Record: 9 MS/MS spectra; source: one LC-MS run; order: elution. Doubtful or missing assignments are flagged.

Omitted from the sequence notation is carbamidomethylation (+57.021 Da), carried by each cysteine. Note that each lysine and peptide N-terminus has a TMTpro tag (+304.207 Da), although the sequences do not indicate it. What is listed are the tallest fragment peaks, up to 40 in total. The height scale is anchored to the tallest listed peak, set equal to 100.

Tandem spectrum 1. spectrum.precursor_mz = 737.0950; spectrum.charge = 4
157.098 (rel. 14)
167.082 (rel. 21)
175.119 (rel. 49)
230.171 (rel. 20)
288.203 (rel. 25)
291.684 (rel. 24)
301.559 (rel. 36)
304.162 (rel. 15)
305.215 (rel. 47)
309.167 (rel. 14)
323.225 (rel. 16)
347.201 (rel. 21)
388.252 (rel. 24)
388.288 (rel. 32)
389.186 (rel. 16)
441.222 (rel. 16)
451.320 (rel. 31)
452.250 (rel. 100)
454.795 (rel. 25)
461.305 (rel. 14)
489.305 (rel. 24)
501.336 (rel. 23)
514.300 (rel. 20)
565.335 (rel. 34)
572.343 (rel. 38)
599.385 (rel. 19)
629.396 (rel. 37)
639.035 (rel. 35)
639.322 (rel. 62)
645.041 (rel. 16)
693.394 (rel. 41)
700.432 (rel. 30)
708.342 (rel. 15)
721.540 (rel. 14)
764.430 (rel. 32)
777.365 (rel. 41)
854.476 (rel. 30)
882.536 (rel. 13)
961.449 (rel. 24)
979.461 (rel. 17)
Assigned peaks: {"175.119": "y1+ +R", "304.162": "y2+ +E", "441.222": "y3+ +H", "639.322": "y5+ +PT", "452.250": "b1+ +M(ox)", "565.335": "b2+ +L", "693.394": "b3+ +Q", "764.430": "b4+ +A", "708.342": "y6-H3PO4+", "979.461": "y9-H3PO4+", "501.336": "b2-CH4SO+", "629.396": "b3-CH4SO+", "700.432": "b4-CH4SO+", "305.215": "tag ion"}
Best candidate: M(ox)LQAIS(ph)PKQS(ph)PSSS(ph)PTHER
Confidence in the match: 0.90
Also possible: none close
Chemical formula: C103[13C]14H198N29[15N]4O46P3S
Source protein: Choline-phosphate cytidylyltransferase A (Pcyt1a, P49586)

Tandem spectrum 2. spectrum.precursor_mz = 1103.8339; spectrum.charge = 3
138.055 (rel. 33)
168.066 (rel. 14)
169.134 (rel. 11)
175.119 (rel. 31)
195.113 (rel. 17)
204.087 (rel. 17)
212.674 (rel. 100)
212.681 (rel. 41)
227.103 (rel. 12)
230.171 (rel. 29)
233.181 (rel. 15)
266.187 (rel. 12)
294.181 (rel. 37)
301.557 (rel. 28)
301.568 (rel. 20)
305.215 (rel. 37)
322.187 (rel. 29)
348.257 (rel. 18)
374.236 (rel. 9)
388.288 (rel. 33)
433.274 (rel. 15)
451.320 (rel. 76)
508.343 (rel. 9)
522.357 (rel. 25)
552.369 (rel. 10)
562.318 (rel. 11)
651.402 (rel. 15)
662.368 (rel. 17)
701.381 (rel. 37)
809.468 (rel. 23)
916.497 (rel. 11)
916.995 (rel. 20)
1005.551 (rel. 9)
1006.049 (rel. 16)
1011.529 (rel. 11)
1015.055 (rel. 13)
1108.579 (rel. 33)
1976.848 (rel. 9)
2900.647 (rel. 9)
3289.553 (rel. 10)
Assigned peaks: {"451.320": "y1+ +K", "522.357": "y2+ +A", "651.402": "y3+ +E", "809.468": "y5+ +GT", "1011.529": "y7+ +SD", "1108.579": "y8+ +P", "701.381": "y11++ +PPV", "433.274": "b1+ +Q", "562.318": "b2+ +E", "294.181": "internal PPV", "305.215": "tag ion"}
Best candidate: QENSS(ph)NSS(ph)PAPETNPPVPSDGTEAK via the M+1 peak
Confidence in the match: 0.25
Also possible: QENS(ph)SNSS(ph)PAPETNPPVPSDGTEAK via the M+1 peak (0.20); QENSSNS(ph)S(ph)PAPETNPPVPSDGTEAK via the M+1 peak (0.15); QENS(ph)SNS(ph)SPAPETNPPVPSDGTEAK via the M+1 peak (0.05)

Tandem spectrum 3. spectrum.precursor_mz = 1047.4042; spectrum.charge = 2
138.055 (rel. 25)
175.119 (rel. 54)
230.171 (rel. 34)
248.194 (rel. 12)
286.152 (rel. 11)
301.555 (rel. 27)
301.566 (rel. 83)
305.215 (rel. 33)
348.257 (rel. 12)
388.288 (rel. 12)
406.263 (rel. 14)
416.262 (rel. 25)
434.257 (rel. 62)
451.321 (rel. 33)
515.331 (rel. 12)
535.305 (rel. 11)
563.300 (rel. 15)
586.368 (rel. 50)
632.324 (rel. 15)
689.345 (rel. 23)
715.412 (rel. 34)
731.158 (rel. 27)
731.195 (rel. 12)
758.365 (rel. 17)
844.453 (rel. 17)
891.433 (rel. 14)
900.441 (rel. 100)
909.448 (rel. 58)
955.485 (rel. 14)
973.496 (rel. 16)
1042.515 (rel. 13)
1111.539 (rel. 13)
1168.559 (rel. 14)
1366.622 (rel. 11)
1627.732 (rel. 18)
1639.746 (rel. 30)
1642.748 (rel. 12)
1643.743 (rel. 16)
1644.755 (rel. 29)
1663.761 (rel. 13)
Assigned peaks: {"175.119": "y1+ +R", "416.262": "y3+ +LQ", "515.331": "y4+ +V", "586.368": "y5+ +A", "715.412": "y6+ +E", "844.453": "y7+ +E", "973.496": "y8+ +E", "434.257": "b1+ +E", "563.300": "b2+ +E", "286.152": "y2-NH3+", "955.485": "y8-H2O+", "1042.515": "y9-H3PO4+", "632.324": "b3-H3PO4+", "689.345": "b4-H3PO4+", "406.263": "a1+", "535.305": "a2+", "305.215": "tag ion"}
Best candidate: EES(ph)GS(ph)S(ph)EEEAVLQR
Confidence in the match: 0.98
Also possible: none close
Chemical formula: C69[13C]7H128N19[15N]2O41P3
Source protein: HIRA-interacting protein 3 (Hirip3, Q8BLH7)

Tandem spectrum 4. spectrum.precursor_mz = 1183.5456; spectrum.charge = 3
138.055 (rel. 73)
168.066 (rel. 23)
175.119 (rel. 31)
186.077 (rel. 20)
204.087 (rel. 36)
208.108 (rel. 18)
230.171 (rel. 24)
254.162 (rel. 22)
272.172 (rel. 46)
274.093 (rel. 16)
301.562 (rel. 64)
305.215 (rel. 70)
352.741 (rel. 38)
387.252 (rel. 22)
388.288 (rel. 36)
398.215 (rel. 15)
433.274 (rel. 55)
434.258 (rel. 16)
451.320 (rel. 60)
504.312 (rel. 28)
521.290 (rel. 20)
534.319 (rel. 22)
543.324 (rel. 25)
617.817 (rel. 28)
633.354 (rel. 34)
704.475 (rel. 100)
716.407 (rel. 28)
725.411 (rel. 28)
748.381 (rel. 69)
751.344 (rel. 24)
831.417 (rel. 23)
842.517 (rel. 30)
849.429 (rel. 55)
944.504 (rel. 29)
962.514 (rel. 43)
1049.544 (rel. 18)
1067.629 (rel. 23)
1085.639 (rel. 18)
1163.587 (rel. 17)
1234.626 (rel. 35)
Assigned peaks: {"451.320": "y1+ +K", "704.475": "y3+ +PR", "352.741": "y3++", "433.274": "b1+ +Q", "504.312": "b2+ +A", "633.354": "b3+ +E", "748.381": "b4+ +D", "849.429": "b5+ +T", "962.514": "b6+ +I", "1049.544": "b7+ +S", "1163.587": "b8+ +N", "1234.626": "b9+ +A", "387.252": "y4-H3PO4++", "1085.639": "y7-H3PO4+", "543.324": "y7-H3PO4++", "831.417": "b5-H2O+", "944.504": "b6-H2O+", "254.162": "internal PR", "305.215": "tag ion"}
Best candidate: QAEDTISNASSQLSS(ph)PPTS(ph)PQSS(ph)PRK
Confidence in the match: 0.25
Also possible: QAEDTISNASS(ph)QLSSPPTS(ph)PQSS(ph)PRK (0.15); QAEDTISNASSQLS(ph)SPPTS(ph)PQSS(ph)PRK (0.10); QAEDTISNASSQLSSPPT(ph)S(ph)PQSS(ph)PRK (0.10)

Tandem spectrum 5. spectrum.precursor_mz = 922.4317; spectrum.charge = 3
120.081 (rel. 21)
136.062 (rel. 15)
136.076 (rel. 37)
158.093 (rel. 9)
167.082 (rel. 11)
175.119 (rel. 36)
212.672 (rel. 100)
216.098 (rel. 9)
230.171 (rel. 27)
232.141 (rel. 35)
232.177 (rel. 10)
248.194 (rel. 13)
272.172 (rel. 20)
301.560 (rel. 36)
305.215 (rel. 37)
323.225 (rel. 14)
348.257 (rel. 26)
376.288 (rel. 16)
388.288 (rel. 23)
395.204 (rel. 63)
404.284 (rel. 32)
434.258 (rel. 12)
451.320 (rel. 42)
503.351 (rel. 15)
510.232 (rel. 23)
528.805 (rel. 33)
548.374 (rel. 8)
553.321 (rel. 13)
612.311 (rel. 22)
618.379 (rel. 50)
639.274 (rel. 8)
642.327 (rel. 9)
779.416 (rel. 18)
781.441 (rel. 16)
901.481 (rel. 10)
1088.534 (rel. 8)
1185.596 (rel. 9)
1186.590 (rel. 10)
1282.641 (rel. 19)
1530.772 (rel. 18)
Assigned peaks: {"175.119": "y1+ +R", "612.311": "y6+", "1088.534": "y10+", "1185.596": "y11+ +P", "1282.641": "y12+ +P", "158.093": "y1-NH3+", "348.257": "a1+", "120.081": "Imm-F", "305.215": "tag ion", "1186.590": "y11+ M+1"}
Best candidate: ARSTGS(ph)AS(ph)TAGAPPSELFPGPGER via the M+1 peak
Confidence in the match: 0.10
Also possible: ARSTGS(ph)AST(ph)AGAPPSELFPGPGER via the M+1 peak (0.05); ARS(ph)TGSAS(ph)TAGAPPSELFPGPGER via the M+1 peak (0.05); ARSTGSAS(ph)T(ph)AGAPPSELFPGPGER via the M+1 peak (0.05)

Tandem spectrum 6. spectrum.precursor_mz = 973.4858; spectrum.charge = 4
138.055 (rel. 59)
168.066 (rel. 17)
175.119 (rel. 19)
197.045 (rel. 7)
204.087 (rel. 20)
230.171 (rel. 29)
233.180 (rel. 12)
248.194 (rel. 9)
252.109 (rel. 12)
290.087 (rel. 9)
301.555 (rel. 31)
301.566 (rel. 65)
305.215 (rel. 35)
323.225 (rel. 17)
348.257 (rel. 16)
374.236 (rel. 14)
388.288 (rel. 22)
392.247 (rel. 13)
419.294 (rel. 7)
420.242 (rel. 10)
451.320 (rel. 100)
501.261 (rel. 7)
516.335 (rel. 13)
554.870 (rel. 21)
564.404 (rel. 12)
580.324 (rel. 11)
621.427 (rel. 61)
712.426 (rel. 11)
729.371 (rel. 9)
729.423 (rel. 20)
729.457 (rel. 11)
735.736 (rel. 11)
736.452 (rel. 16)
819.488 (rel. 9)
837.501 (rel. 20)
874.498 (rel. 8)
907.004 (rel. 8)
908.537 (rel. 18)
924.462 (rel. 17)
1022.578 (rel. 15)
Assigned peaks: {"451.320": "y1+ +K", "564.404": "y2+ +I", "621.427": "y3+ +G", "736.452": "y4+ +D", "837.501": "y5+ +T", "908.537": "y6+ +A", "1022.578": "y7+ +N", "580.324": "y8++ +H", "420.242": "y9+++ +V", "819.488": "y5-H2O+", "305.215": "tag ion"}
Best candidate: RKSS(ph)S(ph)S(ph)VHLM(ox)EPQTTVVHNATDGIK
Confidence in the match: 0.10
Also possible: RKS(ph)SS(ph)S(ph)VHLM(ox)EPQTTVVHNATDGIK (0.10); RKS(ph)S(ph)SS(ph)VHLM(ox)EPQTTVVHNATDGIK (0.05); RKS(ph)S(ph)S(ph)SVHLM(ox)EPQTTVVHNATDGIK (0.05)

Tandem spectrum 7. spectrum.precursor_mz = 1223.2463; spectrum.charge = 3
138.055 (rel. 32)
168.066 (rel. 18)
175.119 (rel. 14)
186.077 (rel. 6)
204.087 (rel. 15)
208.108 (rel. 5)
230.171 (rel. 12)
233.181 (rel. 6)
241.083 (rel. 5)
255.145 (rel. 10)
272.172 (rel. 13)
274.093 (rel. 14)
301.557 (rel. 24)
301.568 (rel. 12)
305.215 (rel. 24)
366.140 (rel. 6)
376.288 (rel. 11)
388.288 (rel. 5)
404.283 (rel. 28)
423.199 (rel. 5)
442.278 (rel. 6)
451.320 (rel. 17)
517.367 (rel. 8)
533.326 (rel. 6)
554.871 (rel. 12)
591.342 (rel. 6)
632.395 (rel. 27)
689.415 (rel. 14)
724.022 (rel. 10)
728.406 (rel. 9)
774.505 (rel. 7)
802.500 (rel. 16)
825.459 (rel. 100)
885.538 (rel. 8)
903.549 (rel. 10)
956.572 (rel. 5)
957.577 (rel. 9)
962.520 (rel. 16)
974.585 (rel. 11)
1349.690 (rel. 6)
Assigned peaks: {"175.119": "y1+ +R", "272.172": "y2+ +P", "442.278": "y4+ +GL", "728.406": "y8+", "825.459": "y9+ +P", "962.520": "y10+ +H", "1349.690": "y15+", "404.283": "b1+ +V", "517.367": "b2+ +L", "632.395": "b3+ +D", "689.415": "b4+ +G", "802.500": "b5+ +L", "903.549": "b6+ +T", "974.585": "b7+ +A", "255.145": "y2-NH3+", "885.538": "b6-H2O+", "956.572": "b7-H2O+", "376.288": "a1+", "774.505": "a5+", "305.215": "tag ion", "957.577": "b7-H2O+ M+1"}
Best candidate: VLDGLTASS(ph)PGSGSSSGSNSGGAGSGSVHPGGTAGLPR via the M+1 peak
Confidence in the match: 0.35
Also possible: VLDGLTAS(ph)SPGSGSSSGSN(deam)SGGAGSGSVHPGGTAGLPR (0.15); VLDGLTAS(ph)SPGSGSSSGSNSGGAGSGSVHPGGTAGLPR via the M+1 peak (0.05)

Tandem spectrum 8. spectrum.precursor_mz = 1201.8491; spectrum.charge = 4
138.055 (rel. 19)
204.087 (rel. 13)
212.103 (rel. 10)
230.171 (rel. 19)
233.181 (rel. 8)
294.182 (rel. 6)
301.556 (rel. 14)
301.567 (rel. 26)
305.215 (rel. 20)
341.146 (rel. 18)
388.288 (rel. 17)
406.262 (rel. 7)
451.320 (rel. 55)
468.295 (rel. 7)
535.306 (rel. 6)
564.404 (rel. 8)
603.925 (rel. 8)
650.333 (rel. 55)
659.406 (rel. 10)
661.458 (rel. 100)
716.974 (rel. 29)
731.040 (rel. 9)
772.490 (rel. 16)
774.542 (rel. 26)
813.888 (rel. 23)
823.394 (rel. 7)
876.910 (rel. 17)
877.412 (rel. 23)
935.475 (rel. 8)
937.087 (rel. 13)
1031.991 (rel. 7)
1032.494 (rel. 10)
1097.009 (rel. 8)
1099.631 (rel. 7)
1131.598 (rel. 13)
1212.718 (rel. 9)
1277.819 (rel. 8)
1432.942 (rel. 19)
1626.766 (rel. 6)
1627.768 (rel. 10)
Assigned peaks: {"451.320": "y1+ +K", "564.404": "y2+ +L", "661.458": "y3+ +P", "774.542": "y4+ +L", "603.925": "y5++ +K", "1432.942": "y7+ +PE", "716.974": "y7++", "937.087": "y11++", "406.262": "b1+ +T", "535.306": "b2+ +E", "650.333": "b3+ +D", "935.475": "b5+ +ER", "772.490": "y8-H2O++", "1131.598": "b7-H3PO4+", "1626.766": "b11-H3PO4+", "813.888": "b11-H3PO4++", "212.103": "internal PN", "341.146": "internal NEP", "659.406": "internal PEK", "305.215": "tag ion", "1627.768": "b11-H3PO4+ M+1"}
Best candidate: TEDERIT(ph)NHEDGSPVNEPNETT(ph)PLTEPEKLPLK via the M+2 peak
Confidence in the match: 0.40
Also possible: TEDERIT(ph)NHEDGS(ph)PVNEPNETTPLTEPEKLPLK via the M+2 peak (0.40); TEDERIT(ph)NHEDGSPVNEPNET(ph)TPLTEPEKLPLK via the M+2 peak (0.05)
Source protein: Neural cell adhesion molecule 2 (Ncam2, O35136)

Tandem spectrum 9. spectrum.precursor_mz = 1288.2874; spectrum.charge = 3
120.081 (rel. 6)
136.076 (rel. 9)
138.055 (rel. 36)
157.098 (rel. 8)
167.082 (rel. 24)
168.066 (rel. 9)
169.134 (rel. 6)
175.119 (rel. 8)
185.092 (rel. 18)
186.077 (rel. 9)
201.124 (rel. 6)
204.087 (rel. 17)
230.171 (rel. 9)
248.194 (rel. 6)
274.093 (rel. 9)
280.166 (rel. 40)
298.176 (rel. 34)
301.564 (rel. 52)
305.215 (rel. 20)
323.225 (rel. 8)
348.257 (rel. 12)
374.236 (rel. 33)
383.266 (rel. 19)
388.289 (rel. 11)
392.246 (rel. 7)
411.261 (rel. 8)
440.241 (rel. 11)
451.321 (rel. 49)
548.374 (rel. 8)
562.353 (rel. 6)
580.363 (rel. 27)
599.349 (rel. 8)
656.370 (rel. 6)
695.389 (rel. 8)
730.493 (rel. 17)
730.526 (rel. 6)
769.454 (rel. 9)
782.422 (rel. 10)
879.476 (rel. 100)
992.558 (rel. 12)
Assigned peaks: {"451.321": "y1+ +K", "580.363": "y2+ +E", "695.389": "y3+ +D", "782.422": "y4+ +S", "879.476": "y5+ +P", "440.241": "y5++", "992.558": "y6+ +I", "562.353": "y2-H2O+", "599.349": "b3-H3PO4+", "656.370": "b4-H3PO4+", "769.454": "b5-H3PO4+", "280.166": "internal IPS-H2O", "298.176": "internal IPS", "411.261": "internal LIPS", "136.076": "Imm-Y", "305.215": "tag ion"}
Best candidate: S(ph)PQGLSDTGYSSDGISGSLGEIPS(ph)LIPSDEK via the M+1 peak
Confidence in the match: 0.20
Also possible: S(ph)PQGLS(ph)DTGYSSDGISGSLGEIPSLIPSDEK via the M+1 peak (0.15); S(ph)PQGLSDTGYSSDGISGS(ph)LGEIPSLIPSDEK via the M+1 peak (0.10); S(ph)PQGLSDTGY(ph)SSDGISGSLGEIPSLIPSDEK via the M+1 peak (0.10)

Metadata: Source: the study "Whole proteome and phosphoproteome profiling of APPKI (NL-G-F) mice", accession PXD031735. The sample was obtained from Mus musculus. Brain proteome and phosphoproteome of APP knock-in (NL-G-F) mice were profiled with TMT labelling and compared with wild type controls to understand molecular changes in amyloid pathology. Sample details: material: brain. Enzymatic digestion was performed using trypsin. Recorded with HCD fragmentation (instrument: Q Exactive HF).